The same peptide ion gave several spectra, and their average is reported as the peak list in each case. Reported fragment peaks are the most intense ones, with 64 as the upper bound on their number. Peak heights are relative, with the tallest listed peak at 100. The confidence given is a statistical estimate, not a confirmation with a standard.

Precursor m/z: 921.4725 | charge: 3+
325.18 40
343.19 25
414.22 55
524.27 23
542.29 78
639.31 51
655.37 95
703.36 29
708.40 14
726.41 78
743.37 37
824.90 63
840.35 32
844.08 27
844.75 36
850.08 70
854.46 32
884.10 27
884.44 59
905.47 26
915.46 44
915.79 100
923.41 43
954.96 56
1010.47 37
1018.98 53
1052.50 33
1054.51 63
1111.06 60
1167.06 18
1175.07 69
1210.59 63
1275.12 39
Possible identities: {"LTQAQLAQM(+15.99)INEKPQVIQEYESGK": 0.99}
Share of listed intensity explained: 84%
Bonds covered: 13 of 23
Residues the ladder does not order: L1-T2, M9-I10, N11-E12, P14-Q15, Q18-K24
Peak assignments:
m/z 325.18: b3-H2O
m/z 343.19: b3
m/z 414.22: b4
m/z 524.27: b5-H2O
m/z 542.29: b5
m/z 639.31: y11++
m/z 655.37: b6
m/z 703.36: y12++
m/z 708.40: b7-H2O
m/z 726.41: b7
m/z 743.37: b13++
m/z 824.90: y14++
m/z 840.35: y7
m/z 850.08: y22+++
m/z 854.46: b8
m/z 905.47: b16++
m/z 915.46: precursor-H2O+++
m/z 915.79: precursor-NH3+++
m/z 954.96: y16++
m/z 1010.47: y17-NH3++
m/z 1018.98: y17++
m/z 1052.50: y9
m/z 1054.51: y18++
m/z 1111.06: y19++
m/z 1175.07: y20++
m/z 1210.59: y21++

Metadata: The sample analysed here came from Zea mays. Fragmentation: CID.